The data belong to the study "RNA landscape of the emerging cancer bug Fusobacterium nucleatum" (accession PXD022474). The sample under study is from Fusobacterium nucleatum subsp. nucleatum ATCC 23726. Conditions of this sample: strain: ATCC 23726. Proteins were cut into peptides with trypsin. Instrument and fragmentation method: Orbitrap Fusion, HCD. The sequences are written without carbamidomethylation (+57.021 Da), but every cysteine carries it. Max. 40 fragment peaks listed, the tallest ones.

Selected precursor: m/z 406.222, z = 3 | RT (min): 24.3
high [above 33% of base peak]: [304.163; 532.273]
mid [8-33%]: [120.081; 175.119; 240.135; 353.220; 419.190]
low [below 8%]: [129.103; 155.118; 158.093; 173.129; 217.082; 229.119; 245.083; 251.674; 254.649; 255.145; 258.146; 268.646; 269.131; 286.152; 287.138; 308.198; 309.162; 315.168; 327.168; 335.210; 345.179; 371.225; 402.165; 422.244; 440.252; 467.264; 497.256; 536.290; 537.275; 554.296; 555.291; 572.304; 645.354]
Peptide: EKINSLLDER (prob. 0.99)
Chemical formula: C51H89N15O19 | Bond coverage: 7 of 9 | Protein: Phenylalanine--tRNA ligase alpha subunit (pheS, Q8RHB4) | Location: 66-75 | Taxon: Fusobacterium nucleatum | Order not fixed by the main ion series: E1-K2, N4-S5
Peaks accounted for:
304.163,y2
532.273,y4
419.190,y3
175.119,y1
240.135,b2-18
353.220,b3-18
554.296,b5-18
287.138,y2-17
286.152,y2-18
158.093,y1-17
572.304,b5
402.165,y3-17
371.225,b3
258.146,b2
315.168,int. INS
229.119,int. LD
467.264,b4-18
645.354,y5